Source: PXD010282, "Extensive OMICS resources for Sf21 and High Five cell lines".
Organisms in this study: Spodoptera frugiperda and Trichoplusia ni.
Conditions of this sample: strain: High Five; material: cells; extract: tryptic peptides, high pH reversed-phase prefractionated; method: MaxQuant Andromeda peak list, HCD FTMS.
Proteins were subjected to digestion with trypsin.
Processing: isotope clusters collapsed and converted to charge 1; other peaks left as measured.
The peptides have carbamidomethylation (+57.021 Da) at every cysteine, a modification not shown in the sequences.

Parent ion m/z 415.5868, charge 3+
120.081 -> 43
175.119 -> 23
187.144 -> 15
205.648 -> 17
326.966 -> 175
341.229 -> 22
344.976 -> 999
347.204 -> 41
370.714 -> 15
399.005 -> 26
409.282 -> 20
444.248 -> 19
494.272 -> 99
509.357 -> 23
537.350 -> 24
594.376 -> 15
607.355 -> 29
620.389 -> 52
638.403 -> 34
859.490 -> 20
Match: LRAPVTLFTAR
Match confidence: 0.99
Mods: none
Formula: C57H97N17O14
Monoisotopic mass: 1243.7401 Da
Cleavages seen: 6 of 10
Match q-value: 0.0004
Source protein: Fatty acid synthase (LOC113498344, A0A7E5W0P0)
Location: 2334-2344
Organism: Trichoplusia ni
Order not shown by the fragments: L1-A3, P4-V5, T9-A10
Annotated peaks: y1 at 175.119 | y3 at 347.204 | y4 at 494.272 | y5 at 607.355 | b3 at 341.229 | b5 at 537.350 | b6 at 638.403 | b6-H2O at 620.389 | a5 at 509.357 | imm(F) at 120.081